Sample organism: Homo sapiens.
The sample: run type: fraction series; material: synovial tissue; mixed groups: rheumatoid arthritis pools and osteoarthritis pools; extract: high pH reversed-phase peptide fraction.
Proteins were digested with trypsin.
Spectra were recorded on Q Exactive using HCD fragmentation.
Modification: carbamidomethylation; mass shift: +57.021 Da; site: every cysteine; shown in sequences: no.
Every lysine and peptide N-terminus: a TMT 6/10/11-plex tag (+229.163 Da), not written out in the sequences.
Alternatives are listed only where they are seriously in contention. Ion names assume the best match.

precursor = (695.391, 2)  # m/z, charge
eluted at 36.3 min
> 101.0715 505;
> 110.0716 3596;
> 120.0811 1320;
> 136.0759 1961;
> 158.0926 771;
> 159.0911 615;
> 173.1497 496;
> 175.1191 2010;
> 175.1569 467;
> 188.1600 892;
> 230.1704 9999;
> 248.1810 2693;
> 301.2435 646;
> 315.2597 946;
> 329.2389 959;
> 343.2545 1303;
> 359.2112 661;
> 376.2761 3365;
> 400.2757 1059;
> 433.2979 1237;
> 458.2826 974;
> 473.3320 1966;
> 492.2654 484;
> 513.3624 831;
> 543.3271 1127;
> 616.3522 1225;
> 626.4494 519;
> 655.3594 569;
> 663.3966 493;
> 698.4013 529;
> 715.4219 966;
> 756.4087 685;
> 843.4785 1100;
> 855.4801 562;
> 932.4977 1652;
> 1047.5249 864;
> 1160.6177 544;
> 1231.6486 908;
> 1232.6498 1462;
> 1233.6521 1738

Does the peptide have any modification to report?
No reportable modification.

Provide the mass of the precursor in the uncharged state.
In daltons, 1388.767, from (m/z − 1.00728) × 2.

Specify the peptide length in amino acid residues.
The peptide has 11 residues.

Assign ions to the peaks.
| m/z | ion |
|---|---|
| 101.0715 | imm Q |
| 158.0926 | y1-NH3 |
| 175.1191 | y1 |
| 230.1704 | whole tag |
| 315.2597 | a1 |
| 343.2545 | b1 |
| 458.2826 | b2 |
| 616.3522 | b4 |
| 715.4219 | b5 |
| 843.4785 | b6 |
| 932.4977 | y9 |
| 1047.5249 | y10 |

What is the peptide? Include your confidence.
* LDSAVQMAGLR: 99%
Likely co-fragmented peptide: EPQATVVFTTHVPTLGR [z=3] - y5 543.3271, b4 655.3594, b5 756.4087, b6 855.4801